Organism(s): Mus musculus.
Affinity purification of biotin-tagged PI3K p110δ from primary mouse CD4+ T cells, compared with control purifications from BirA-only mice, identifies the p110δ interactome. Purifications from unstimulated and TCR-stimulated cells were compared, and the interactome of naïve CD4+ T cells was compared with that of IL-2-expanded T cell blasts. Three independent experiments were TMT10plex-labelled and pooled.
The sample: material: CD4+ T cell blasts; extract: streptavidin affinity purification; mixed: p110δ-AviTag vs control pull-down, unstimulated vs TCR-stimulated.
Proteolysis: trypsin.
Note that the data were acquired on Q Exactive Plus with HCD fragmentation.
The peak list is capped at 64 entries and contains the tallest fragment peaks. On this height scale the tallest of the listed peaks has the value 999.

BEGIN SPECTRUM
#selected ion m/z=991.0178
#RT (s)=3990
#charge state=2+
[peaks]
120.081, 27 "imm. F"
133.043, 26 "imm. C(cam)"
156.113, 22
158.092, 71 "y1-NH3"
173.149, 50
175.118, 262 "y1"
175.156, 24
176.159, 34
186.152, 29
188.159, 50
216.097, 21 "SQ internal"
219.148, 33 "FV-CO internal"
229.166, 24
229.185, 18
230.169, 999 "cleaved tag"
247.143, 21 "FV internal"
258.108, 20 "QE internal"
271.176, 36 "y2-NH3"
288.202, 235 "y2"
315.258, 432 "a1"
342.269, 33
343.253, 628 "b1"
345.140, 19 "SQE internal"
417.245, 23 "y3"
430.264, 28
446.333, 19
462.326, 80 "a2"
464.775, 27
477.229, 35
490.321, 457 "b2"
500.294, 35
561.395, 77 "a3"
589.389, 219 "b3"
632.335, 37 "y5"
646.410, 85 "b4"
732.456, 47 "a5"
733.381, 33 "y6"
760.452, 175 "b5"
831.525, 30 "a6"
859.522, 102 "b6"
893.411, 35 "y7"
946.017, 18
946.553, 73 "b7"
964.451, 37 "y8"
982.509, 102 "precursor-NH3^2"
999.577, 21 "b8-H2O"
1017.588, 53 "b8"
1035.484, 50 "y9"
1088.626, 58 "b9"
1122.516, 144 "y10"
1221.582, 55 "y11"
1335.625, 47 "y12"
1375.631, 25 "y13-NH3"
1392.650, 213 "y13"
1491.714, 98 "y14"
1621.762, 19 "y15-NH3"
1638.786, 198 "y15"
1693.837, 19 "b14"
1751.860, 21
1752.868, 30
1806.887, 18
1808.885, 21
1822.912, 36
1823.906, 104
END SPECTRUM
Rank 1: [TMT6plex]-IFVGNVSAAC[Carbamidomethyl]TSQELR
Match probability: 0.99
PTMs: a TMT 6/10/11-plex tag on the N-terminus and carbamidomethylation on C10
Explained intensity: 89%
Bonds covered: 14 of 15